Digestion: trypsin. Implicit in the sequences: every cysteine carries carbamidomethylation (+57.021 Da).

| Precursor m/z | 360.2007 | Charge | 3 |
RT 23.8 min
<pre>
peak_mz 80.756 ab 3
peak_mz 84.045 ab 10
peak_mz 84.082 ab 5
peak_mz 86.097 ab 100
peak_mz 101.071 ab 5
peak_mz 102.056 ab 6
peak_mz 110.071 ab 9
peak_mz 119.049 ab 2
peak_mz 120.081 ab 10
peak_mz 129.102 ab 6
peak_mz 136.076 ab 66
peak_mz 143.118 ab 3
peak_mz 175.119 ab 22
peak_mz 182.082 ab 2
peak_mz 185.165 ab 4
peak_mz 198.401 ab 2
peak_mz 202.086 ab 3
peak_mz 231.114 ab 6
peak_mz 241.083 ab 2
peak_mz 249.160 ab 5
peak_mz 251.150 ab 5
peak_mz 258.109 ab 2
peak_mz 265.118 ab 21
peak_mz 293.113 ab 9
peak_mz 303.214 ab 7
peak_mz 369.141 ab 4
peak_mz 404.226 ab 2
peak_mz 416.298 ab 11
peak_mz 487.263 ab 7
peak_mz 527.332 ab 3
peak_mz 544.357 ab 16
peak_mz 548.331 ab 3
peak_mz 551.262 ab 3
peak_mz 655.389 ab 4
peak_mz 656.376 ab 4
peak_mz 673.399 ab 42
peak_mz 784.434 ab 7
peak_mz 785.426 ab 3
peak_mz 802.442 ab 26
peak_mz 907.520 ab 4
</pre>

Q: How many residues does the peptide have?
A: Peptide length = 8 residues.

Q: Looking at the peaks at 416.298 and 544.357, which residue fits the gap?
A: The gap is 128.059, which matches glutamine (Q), residue mass 128.059.

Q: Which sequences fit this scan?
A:
1) IYEEQLKR | 0.99

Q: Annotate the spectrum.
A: 86.097 -> immonium L/I; 136.076 -> immonium Y; 673.399 -> y5+; 802.442 -> y6+; 175.119 -> y1+; 265.118 -> int. YE-CO; 544.357 -> y4+; 416.298 -> y3+; 84.045 -> immonium E-H2O; 293.113 -> int. YE; 303.214 -> y2+; 784.434 -> y6-H2O+; 102.056 -> immonium E; 101.071 -> immonium Q; 249.160 -> a2+; 84.082 -> immonium K-NH3; 655.389 -> y5-H2O+; 656.376 -> y5-NH3+; 527.332 -> y4-NH3+; 258.109 -> int. EQ

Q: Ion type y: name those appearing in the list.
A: y1, y2, y3, y4, y5 and y6.

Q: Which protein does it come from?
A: Enhancer of rudimentary homolog (G4VJD9), residues 36 to 43.

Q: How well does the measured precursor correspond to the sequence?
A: Referenced to the computed m/z of 360.2012, the error is -1.5 ppm.

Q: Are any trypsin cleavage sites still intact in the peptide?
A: After K7; 1 in total.